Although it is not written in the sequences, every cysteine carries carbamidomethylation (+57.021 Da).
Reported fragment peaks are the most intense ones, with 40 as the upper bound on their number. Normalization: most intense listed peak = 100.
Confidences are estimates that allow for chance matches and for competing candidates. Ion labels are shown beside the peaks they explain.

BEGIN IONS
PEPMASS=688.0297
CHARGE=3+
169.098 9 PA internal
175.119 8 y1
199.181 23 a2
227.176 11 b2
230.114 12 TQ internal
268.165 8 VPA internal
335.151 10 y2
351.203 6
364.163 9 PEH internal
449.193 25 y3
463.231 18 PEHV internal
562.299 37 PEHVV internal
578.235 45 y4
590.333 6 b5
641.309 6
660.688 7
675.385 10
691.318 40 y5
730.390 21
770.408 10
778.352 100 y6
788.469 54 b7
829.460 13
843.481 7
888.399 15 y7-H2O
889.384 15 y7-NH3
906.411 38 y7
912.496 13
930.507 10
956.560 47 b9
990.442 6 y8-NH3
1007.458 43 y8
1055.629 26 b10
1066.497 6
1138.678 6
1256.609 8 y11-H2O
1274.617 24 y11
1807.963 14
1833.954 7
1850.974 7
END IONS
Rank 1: ILPEHVVPAVTQSLENCR
P(correct): 0.99
Modifications: only the fixed ones; Chemical formula: C89H148N26O28S; Calculated monoisotopic mass: 2061.0677 Da; Precursor mass error: -0.2 ppm; Intensity explained: 82%; Backbone bonds with an ion: 12 of 17; Source protein: oligopeptidase A (prlC, A0A7H8UBZ1); Species: Enterobacter cloacae; Observed mass: 2061.067 Da; Order not shown by the fragments: P3-H5, P8-A9

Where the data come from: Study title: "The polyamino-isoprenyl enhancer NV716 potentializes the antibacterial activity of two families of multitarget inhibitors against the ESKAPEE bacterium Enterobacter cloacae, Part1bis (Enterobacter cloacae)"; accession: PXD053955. Sample: Enterobacter cloacae. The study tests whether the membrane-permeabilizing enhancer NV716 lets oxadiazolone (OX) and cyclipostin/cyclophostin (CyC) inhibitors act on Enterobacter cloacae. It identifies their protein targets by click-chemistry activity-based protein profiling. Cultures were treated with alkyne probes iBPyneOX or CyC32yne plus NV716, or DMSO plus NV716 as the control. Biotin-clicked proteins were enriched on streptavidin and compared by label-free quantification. Recorded for this sample: strain: ATCC 23355; material: cell lysate; extract: streptavidin enrichment of click-labelled proteins. The sample was digested using trypsin. Measurements were performed with Q Exactive Plus as the instrument. These are deconvoluted peaks, so an ion of higher charge, the precursor included, can appear at its 1+ m/z.